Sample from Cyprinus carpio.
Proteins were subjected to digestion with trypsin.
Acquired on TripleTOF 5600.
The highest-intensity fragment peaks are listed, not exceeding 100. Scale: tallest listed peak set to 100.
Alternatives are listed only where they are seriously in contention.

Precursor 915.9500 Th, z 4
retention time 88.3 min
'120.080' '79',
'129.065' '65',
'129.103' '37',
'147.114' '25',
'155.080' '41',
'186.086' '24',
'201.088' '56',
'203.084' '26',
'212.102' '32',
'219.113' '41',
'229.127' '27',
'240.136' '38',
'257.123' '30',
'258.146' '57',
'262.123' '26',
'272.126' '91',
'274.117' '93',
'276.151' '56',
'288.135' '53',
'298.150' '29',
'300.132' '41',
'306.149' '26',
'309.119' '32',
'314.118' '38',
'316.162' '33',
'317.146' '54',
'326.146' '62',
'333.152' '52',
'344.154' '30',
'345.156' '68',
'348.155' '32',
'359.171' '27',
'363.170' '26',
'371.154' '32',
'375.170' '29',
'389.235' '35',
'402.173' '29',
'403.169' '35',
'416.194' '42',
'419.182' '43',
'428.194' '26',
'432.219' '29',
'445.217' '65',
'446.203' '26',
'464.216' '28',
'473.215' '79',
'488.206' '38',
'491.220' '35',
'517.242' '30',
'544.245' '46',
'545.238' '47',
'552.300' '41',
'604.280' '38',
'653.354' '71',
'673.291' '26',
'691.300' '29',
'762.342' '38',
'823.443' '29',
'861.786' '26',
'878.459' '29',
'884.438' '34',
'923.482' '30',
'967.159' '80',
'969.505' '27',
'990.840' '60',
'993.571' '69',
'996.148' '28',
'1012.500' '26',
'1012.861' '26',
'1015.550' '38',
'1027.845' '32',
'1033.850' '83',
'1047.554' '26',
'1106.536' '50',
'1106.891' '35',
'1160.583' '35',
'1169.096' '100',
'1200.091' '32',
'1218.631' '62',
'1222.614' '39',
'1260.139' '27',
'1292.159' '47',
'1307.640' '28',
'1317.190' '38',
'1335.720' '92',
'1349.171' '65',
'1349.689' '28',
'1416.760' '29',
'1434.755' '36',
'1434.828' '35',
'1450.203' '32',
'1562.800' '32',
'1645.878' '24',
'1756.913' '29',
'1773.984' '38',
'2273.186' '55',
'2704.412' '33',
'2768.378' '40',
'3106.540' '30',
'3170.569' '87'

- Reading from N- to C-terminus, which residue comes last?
  Lysine, written K.

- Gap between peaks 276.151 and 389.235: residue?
  The spacing of 113.084 matches leucine or isoleucine (L/I), whose residue mass is 113.084.

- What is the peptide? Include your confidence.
  AGAGSFAEAMANFVNEKQQM[Oxidation]QVLNDRLATYLEK
Confidence: near certain

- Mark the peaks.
  120.080 is F immonium; 129.065 is b2; 129.103 is y1-H2O; 147.114 is y1; 186.086 is internal AN; 201.088 is internal AE; 203.084 is internal AM; 219.113 is internal FA; 229.127 is a4; 257.123 is b4; 258.146 is y2-H2O; 276.151 is y2; 316.162 is a5; 326.146 is b5-H2O; 333.152 is internal ANF; 344.154 is b5; 348.155 is internal FAE; 375.170 is internal M[Oxidation]QV; 389.235 is y3; 432.219 is internal ANFV; 473.215 is b6-H2O; 491.220 is b6; 544.245 is b7-H2O; 552.300 is y4; 653.354 is y5; 673.291 is b8-H2O; 691.300 is b8; 762.342 is b9; 861.786 is y21³⁺; 923.482 is y23³⁺; 967.159 is y24³⁺; 990.840 is y25³⁺; 993.571 is y8; 1015.550 is y17-CH4SO²⁺; 1033.850 is y26³⁺; 1047.554 is y17²⁺; 1106.536 is y28³⁺; 1160.583 is y19-NH3²⁺; 1169.096 is y19²⁺; 1218.631 is y20²⁺; 1292.159 is y21²⁺; 1317.190 is y22-CH4SO²⁺; 1335.720 is y11; 1349.171 is y22²⁺; 1416.760 is y12-H2O; 1450.203 is y24²⁺; 1645.878 is y14-CH4SO; 2273.186 is y19-CH4SO; 2768.378 is y23; 3106.540 is y27-CH4SO; 3170.569 is y27